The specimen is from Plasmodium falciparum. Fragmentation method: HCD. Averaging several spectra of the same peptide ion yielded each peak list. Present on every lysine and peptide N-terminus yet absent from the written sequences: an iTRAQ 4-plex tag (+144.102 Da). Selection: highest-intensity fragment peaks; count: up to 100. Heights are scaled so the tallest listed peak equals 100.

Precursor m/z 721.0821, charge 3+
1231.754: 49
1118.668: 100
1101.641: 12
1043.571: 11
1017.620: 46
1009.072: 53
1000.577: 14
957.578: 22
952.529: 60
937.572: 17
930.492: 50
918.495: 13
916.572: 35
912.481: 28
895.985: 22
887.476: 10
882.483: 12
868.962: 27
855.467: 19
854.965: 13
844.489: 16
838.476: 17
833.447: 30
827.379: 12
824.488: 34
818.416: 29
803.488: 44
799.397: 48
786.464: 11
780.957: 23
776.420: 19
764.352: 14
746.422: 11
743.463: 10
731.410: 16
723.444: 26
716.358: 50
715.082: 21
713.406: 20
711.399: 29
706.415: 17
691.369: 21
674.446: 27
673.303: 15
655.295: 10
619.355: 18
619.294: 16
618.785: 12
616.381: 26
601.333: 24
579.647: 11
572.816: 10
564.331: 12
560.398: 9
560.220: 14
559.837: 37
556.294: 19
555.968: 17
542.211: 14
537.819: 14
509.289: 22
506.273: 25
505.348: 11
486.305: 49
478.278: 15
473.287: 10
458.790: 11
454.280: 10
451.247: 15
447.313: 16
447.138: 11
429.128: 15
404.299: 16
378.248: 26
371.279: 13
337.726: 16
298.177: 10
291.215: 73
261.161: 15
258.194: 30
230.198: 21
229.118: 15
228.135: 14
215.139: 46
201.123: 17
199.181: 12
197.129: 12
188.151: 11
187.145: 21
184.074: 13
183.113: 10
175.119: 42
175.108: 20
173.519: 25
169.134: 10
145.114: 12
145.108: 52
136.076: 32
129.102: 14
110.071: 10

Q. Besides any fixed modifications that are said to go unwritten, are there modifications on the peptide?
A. Modifications to report: none.

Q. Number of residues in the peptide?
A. 16 amino acid residues.

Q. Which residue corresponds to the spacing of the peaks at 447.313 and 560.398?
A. With a residue mass of 113.084, leucine or isoleucine (L/I) matches the gap of 113.085.

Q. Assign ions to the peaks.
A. 1118.668: y8 | 952.529: y15++ | 145.108: intact tag | 930.492: b7 | 716.358: b5 | 486.305: b3 | 1231.754: y9 | 799.397: b6-H2O | 1017.620: y7 | 215.139: internal TI | 803.488: y5 | 175.119: y1 | 559.837: y8++ | 916.572: y6 | 258.194: b1 | 912.481: b7-H2O | 674.446: y4 | 723.444: y11++ | 616.381: y9++ | 601.333: b4 | 780.957: y12++ | 895.985: y14++ | 230.198: a1 | 187.145: internal TI-CO | 715.082: precursor-H2O+++ | 838.476: y13++ | 201.123: internal LD-CO | 337.726: y4++ | 447.313: y2 | 229.118: internal LD | 228.135: internal NL | 371.279: b2 | 197.129: internal TI-H2O | 1101.641: y8-NH3 | 447.138: internal DDDT | 1043.571: b8 | 786.464: y5-NH3 | 458.790: y6++ | 887.476: y14-NH3++ | 560.398: y3

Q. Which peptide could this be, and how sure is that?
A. ILDDDTIITTLENLKR
Match probability: 0.99
Runners-up: none

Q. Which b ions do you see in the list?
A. b1, b2, b3, b4, b5, b7 and b8.